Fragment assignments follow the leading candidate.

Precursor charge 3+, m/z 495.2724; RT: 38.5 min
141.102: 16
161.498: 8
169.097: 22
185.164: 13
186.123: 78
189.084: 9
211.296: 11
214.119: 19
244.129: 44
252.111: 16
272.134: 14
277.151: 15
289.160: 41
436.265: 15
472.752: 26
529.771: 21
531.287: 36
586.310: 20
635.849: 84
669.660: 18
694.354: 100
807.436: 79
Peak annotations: y2 +NR 289.160, y4 +IE 531.287, y5 +Y 694.354, y6 +L 807.436, y7++ +H 472.752, y8++ +N 529.771, y9++ +L 586.310, y10++ +V 635.849, b2 +NV 214.119, y2-NH3 272.134, a2 186.123, int NH 252.111
Top hit: NVVLNHLYIENR
Confidence: firm, 99%
PTMs: none
Monoisotopic mass: 1482.7943 Da
Precursor error: +0.7 ppm
Matched intensity: 76%
Bonds covered: 8 of 11
Measured neutral mass: 1482.795 Da
Specificity: one end was not made by the enzyme
Stretches of unproven order: N1-V2, I9-E10, N11-R12

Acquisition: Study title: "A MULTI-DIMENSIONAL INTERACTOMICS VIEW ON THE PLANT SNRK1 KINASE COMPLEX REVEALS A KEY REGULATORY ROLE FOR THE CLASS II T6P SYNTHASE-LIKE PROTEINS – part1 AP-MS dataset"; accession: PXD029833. organism=Arabidopsis thaliana. Digestion protease: trypsin.